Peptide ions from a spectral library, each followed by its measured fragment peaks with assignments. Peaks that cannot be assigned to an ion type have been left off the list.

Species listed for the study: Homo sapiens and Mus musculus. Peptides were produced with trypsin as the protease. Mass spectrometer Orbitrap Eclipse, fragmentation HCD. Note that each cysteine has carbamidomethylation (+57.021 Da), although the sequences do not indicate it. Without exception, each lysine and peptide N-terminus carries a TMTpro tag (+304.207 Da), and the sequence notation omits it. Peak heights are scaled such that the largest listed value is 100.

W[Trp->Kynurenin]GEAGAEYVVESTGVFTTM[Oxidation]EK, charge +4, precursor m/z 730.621
-----
120.0806	22.4 <Imm-F>
136.0755	78.1 <Imm-Y>
201.0868	12.0 <internal EA>
201.1232	6.0 <internal VE-CO>
229.1180	8.8 <internal VE>
235.1440	11.7 <internal YV-CO>
249.1231	5.2 <internal FT>
258.1083	9.4 <internal GEA>
258.1447	6.2 <internal TGV>
263.1388	9.4 <internal YV>
265.1183	6.5 <internal EY-CO>
293.1129	6.7 <internal EY>
305.2144	15.4 <tag ion>
364.2030	6.1 <y(3) 2+>
405.2098	15.4 <internal TGVF>
451.3200	58.5 <y(1)>
495.2887	16.7 <b(1)>
534.2994	5.6 <b(2)-H2O>
552.3100	9.5 <b(2)>
562.3517	9.3 <y(2)-H2O>
580.3627	48.0 <y(2)>
653.3583	6.6 <a(3)>
663.3997	23.3 <y(3)-CH4SO>
681.3526	38.5 <b(3)>
727.3977	17.5 <y(3)>
734.3795	5.3 <b(4)-H2O>
752.3898	26.0 <b(4)>
764.4476	18.7 <y(4)-CH4SO>
791.4005	5.7 <b(5)-H2O>
809.4114	37.4 <b(5)>
828.4454	15.5 <y(4)>
852.4526	7.2 <a(6)>
865.4943	17.9 <y(5)-CH4SO>
880.4478	33.8 <b(6)>
929.4933	13.0 <y(5)>
981.4943	10.3 <a(7)>
991.4809	5.4 <b(7)-H2O>
1009.4905	100.0 <b(7)>
1012.5632	16.9 <y(6)-CH4SO>
1076.5614	13.4 <y(6)>
1144.5568	5.5 <a(8)>
1172.5540	19.9 <b(8)>
-----
Confidence: 0.90

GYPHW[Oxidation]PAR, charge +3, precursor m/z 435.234
-----
136.0757	25.6 <Imm-Y>
141.1022	5.8 <internal PA-CO>
158.0924	9.2 <y(1)-NH3>
169.0972	7.1 <internal PA>
175.1189	43.3 <y(1)>
207.1241	7.4 <internal PH-CO>
229.1295	6.2 <y(2)-NH3>
235.1190	22.9 <internal PH>
246.1561	4.1 <y(2)>
272.1393	3.1 <internal W[Oxidation]P-CO>
300.1343	5.8 <internal W[Oxidation]P>
305.2145	16.8 <tag ion>
312.1455	6.0 <internal HW[Oxidation]-CO>
325.1983	4.1 <y(3)-H2O>
326.1824	15.1 <y(3)-NH3>
334.2410	4.8 <a(1)>
340.1406	10.8 <internal HW[Oxidation]>
341.6746	5.5 <y(5) 2+>
343.2089	48.0 <y(3)>
362.2360	66.8 <b(1)>
371.1716	6.3 <internal W[Oxidation]PA>
437.1930	6.7 <internal PHW[Oxidation]>
497.3042	43.9 <a(2)>
525.2991	100.0 <b(2)>
527.2717	3.6 <y(4)-H2O>
528.2565	4.8 <y(4)-NH3>
545.2828	30.5 <y(4)>
682.3409	12.2 <y(5)>
731.4157	3.3 <a(4)>
759.4093	3.5 <b(4)>
779.3937	13.5 <y(6)>
-----
Confidence: 0.90